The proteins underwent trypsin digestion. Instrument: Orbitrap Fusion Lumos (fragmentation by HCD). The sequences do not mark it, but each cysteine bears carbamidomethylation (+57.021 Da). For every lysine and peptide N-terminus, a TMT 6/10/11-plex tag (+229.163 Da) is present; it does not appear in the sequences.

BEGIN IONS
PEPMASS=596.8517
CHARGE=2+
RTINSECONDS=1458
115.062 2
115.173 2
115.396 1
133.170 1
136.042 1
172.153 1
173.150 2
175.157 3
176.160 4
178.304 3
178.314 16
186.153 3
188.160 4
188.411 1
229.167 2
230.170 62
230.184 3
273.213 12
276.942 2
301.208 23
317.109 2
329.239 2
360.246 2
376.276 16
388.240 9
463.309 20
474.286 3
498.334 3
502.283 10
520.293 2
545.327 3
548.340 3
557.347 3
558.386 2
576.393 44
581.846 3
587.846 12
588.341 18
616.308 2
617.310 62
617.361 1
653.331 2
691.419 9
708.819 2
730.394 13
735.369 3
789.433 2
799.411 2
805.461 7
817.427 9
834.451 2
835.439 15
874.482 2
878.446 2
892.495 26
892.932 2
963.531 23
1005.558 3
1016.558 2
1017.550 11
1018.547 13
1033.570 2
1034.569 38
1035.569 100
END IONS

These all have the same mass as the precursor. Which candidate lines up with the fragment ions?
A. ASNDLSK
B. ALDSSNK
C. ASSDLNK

A, which is ASNDLSK. Per candidate, the matched b and y ions number 12 for A, 4 for B and 6 for C.

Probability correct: 99%
Marked peaks: 230.170 is intact tag; 273.213 is a1; 301.208 is b1; 317.109 is int. SND; 360.246 is a2; 376.276 is y1; 388.240 is b2; 463.309 is y2; 474.286 is a3; 502.283 is b3; 558.386 is y3-H2O; 576.393 is y3; 587.846 is precursor-H2O²⁺; 588.341 is precursor-NH3²⁺; 617.310 is b4; 691.419 is y4; 730.394 is b5; 789.433 is a6; 799.411 is b6-H2O; 805.461 is y5; 817.427 is b6; 874.482 is y6-H2O; 892.495 is y6